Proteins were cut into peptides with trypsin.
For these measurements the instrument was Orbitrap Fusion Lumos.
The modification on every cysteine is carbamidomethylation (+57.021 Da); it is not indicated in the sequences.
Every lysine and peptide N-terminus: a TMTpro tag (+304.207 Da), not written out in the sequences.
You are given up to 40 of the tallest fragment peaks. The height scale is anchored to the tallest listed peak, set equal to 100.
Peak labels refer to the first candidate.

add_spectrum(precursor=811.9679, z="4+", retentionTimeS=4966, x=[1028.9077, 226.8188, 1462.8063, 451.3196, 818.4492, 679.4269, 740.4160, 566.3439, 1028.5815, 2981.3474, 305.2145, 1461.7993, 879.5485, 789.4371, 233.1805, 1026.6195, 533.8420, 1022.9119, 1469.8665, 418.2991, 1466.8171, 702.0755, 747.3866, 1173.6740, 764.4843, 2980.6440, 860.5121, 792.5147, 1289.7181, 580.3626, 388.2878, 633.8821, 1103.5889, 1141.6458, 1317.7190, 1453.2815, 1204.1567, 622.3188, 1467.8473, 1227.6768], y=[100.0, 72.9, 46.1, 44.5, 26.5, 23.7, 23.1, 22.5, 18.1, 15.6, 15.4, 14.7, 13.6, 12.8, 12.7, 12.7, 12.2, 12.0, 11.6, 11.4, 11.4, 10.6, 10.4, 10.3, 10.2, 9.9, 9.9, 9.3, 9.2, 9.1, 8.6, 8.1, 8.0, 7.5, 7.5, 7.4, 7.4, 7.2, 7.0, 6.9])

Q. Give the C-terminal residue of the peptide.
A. Lysine, K.

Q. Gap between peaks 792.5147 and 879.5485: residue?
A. The residue mass of serine (S) is 87.0320, which matches the gap of 87.0338.

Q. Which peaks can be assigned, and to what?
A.
intact tag: 305.21
y1: 451.32
b4++: 533.84
y2: 566.34
b6++: 633.88
y3: 679.43
b10+++: 702.08
b11+++: 740.42
b12+++: 789.44
y4: 792.51
b13+++: 818.45
y5: 879.55
y6: 1026.62
y7: 1141.65

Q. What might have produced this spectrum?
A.
#1 SKIEAEEEKFDFSILDK (confidence 0.99)

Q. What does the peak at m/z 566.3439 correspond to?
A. m/z: 566.3439 | Ion: y2 | Description: the last 2 residues (DK), charge 1+